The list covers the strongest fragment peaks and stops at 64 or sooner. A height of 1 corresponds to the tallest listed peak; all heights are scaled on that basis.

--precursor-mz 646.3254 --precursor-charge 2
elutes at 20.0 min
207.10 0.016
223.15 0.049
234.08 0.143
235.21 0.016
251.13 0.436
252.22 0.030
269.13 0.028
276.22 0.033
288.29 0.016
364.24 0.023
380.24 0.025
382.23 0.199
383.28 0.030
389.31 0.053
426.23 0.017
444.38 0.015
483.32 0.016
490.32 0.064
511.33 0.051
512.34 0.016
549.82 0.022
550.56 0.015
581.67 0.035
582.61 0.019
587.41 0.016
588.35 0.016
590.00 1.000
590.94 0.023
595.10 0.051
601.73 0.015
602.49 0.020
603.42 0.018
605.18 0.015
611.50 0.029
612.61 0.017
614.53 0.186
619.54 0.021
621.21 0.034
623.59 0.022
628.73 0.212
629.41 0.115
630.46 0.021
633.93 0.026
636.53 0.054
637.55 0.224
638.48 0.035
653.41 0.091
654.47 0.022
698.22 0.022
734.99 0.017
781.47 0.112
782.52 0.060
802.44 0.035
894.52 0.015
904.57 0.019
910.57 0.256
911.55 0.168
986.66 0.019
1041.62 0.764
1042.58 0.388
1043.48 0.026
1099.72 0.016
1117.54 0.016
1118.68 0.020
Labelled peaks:
* 288.29 = y2 +LR
* 389.31 = y3 +T
* 490.32 = y4 +T
* 653.41 = y5 +Y
* 781.47 = y6 +Q
* 910.57 = y7 +E
* 1041.62 = y8 +M
* 590.00 = y9^2+ +H
* 251.13 = b2 +IH
* 382.23 = b3 +M
* 511.33 = b4 +E
* 802.44 = b6 +QY
* 1117.54 = b9 +TTL
* 364.24 = b3-H2O
* 223.15 = a2
* 637.55 = precursor-H2O^2+
* 383.28 = b3 iso1
* 512.34 = b4 iso1
* 654.47 = y5 iso1
* 782.52 = y6 iso1
* 911.55 = y7 iso1
* 1042.58 = y8 iso1
ID: IHMEQYTTLR (99%)
Molecular formula: C56H90N16O17S | Calculated monoisotopic mass: 1290.6391 Da | Precursor error: -2.2 ppm | Protein: Ribosomal protein L11, putative (30M24.135, Q586R9) | Organism: Trypanosoma brucei | Precursor neutral mass: 1290.636 Da | Order not shown by the fragments: none

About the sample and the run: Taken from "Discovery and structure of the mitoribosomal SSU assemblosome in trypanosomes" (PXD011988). The biological source of the sample is Trypanosoma brucei brucei TREU927. Conditions of this sample: strain: TREU927; material: affinity-purified mitoribosomal small subunit assembly intermediate. Proteins were cut into peptides with trypsin. The mass spectrometer used for acquisition was LTQ Orbitrap Elite. MS2 resolution: low (0.5 m/z tolerance).